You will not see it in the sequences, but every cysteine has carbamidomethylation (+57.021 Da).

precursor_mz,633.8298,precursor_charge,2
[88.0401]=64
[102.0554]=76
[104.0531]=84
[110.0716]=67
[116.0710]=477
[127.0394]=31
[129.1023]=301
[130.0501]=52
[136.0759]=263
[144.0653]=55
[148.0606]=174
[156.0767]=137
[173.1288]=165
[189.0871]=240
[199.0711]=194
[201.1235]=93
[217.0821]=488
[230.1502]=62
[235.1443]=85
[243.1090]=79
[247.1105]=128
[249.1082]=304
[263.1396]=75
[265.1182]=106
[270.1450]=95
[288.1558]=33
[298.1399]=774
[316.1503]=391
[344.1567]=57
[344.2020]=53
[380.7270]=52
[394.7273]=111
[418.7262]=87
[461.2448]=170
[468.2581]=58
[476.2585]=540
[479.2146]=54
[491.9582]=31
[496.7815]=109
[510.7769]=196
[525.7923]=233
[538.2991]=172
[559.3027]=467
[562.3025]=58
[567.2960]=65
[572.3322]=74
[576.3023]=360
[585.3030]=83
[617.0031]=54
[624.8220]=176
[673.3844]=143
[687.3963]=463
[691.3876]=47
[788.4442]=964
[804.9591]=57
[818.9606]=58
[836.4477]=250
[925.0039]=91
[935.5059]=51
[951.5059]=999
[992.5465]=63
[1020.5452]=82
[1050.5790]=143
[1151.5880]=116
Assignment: DTVYTKGRVMP - very strong
Mods: none
Precursor error: +1.0 ppm
Matched intensity: 76%
Bond coverage: 8 of 10
Residues the ladder does not order: D1-T2, G7-R8
Peak identities:
[88.0401]=64 "a1"
[102.0554]=76 "n/a"
[104.0531]=84 "Imm-M"
[110.0716]=67 "n/a"
[116.0710]=477 "y1"
[127.0394]=31 "n/a"
[129.1023]=301 "n/a"
[130.0501]=52 "n/a"
[136.0759]=263 "Imm-Y"
[144.0653]=55 "n/a"
[148.0606]=174 "n/a"
[156.0767]=137 "n/a"
[173.1288]=165 "internal TV-CO"
[189.0871]=240 "a2"
[199.0711]=194 "b2-H2O"
[201.1235]=93 "internal TV"
[217.0821]=488 "b2"
[230.1502]=62 "internal TK"
[235.1443]=85 "internal VY-CO"
[243.1090]=79 "n/a"
[247.1105]=128 "y2"
[249.1082]=304 "n/a"
[263.1396]=75 "internal VY"
[265.1182]=106 "internal YT"
[270.1450]=95 "n/a"
[288.1558]=33 "a3"
[298.1399]=774 "b3-H2O"
[316.1503]=391 "b3"
[344.1567]=57 "n/a"
[344.2020]=53 "y6++"
[380.7270]=52 "n/a"
[394.7273]=111 "y7++"
[418.7262]=87 "n/a"
[461.2448]=170 "b8++"
[468.2581]=58 "n/a"
[476.2585]=540 "y8++"
[479.2146]=54 "b4"
[491.9582]=31 "n/a"
[496.7815]=109 "n/a"
[510.7769]=196 "b9++"
[525.7923]=233 "y9++"
[538.2991]=172 "n/a"
[559.3027]=467 "y5"
[562.3025]=58 "n/a"
[567.2960]=65 "b10-H2O++"
[572.3322]=74 "n/a"
[576.3023]=360 "b10++"
[585.3030]=83 "n/a"
[617.0031]=54 "n/a"
[624.8220]=176 "precursor-H2O++"
[673.3844]=143 "n/a"
[687.3963]=463 "y6"
[691.3876]=47 "n/a"
[788.4442]=964 "y7"
[804.9591]=57 "n/a"
[818.9606]=58 "n/a"
[836.4477]=250 "n/a"
[925.0039]=91 "n/a"
[935.5059]=51 "n/a"
[951.5059]=999 "y8"
[992.5465]=63 "a9"
[1020.5452]=82 "b9"
[1050.5790]=143 "y9"
[1151.5880]=116 "b10"

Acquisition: The material is from Homo sapiens. Sample details: material: breast milk. Fragmentation = HCD.